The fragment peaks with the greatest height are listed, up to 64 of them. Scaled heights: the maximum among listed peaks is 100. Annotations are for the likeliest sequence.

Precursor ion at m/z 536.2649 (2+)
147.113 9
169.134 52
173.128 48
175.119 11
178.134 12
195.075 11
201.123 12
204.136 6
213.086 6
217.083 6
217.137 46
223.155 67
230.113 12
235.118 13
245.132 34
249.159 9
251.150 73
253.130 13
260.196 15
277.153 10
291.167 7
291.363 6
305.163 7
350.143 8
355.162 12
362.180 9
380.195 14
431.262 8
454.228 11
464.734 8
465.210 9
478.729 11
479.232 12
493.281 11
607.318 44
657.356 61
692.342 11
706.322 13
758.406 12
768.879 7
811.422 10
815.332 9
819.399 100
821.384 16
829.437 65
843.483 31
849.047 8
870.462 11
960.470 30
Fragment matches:
m/z 253.130: y2
m/z 465.210: y4
m/z 692.342: y6
m/z 821.384: y7
m/z 251.150: b2
m/z 380.195: b3
m/z 493.281: b4
m/z 607.318: b5
m/z 819.399: b7
m/z 478.729: b8++
m/z 235.118: y2-H2O
m/z 350.143: y3-H2O
m/z 362.180: b3-H2O
m/z 223.155: a2
m/z 454.228: int EINP
m/z 479.232: b8++ isotope
Best match: HLEINPDHP (0.99)
Mods: none; Error: +0.7 ppm; Matched intensity: 41%; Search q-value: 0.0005; Precursor neutral mass: 1070.515 Da; Termini: one end was not made by the enzyme

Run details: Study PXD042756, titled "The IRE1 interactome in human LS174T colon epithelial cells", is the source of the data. This sample is of Homo sapiens origin. Recorded for this sample: strain: LS174T; material: colon epithelial cell line. Digestion was done with trypsin. The measurements were made on Q Exactive. These are deconvoluted peaks, so an ion of higher charge, the precursor included, can appear at its 1+ m/z.